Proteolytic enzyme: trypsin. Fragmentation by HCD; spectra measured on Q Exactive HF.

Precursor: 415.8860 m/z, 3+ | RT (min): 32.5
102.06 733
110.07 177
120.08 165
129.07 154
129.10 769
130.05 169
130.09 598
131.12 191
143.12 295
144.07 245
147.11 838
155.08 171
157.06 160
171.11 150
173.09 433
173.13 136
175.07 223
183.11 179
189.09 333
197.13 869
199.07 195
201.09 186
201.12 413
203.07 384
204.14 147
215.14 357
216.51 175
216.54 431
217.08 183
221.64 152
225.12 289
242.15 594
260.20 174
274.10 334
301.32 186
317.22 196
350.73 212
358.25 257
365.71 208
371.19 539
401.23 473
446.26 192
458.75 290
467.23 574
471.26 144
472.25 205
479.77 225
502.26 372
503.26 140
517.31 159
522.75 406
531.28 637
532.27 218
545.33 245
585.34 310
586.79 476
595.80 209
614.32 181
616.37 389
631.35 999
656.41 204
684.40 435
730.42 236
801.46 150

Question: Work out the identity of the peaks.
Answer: 147.11 [y1 +K], 517.31 [y4 +VRD], 631.35 [y5 +N], 730.42 [y6 +V], 365.71 [y6^2+], 801.46 [y7 +A], 401.23 [y7^2+], 458.75 [y8^2+ +D], 502.26 [y9^2+ +S], 129.10 [y1-18], 130.09 [y1-17], 614.32 [y5-17], 225.12 [b2-18], 102.06 [a1], 215.14 [a2], 274.10 [internal-SDA]

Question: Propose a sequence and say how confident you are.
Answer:
1. ELSDAVNVRDK 99%

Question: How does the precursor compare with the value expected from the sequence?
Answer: m/z (calc) = 415.8860; error = +0.1 ppm.

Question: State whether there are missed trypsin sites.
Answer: The chain stayed uncut after R9, which makes 1.

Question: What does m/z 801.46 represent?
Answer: The identity of the m/z 801.46 peak is y7: the last 7 residues (AVNVRDK), charge 1+.

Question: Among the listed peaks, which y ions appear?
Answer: y1, y4, y5, y6, y7, y8 and y9.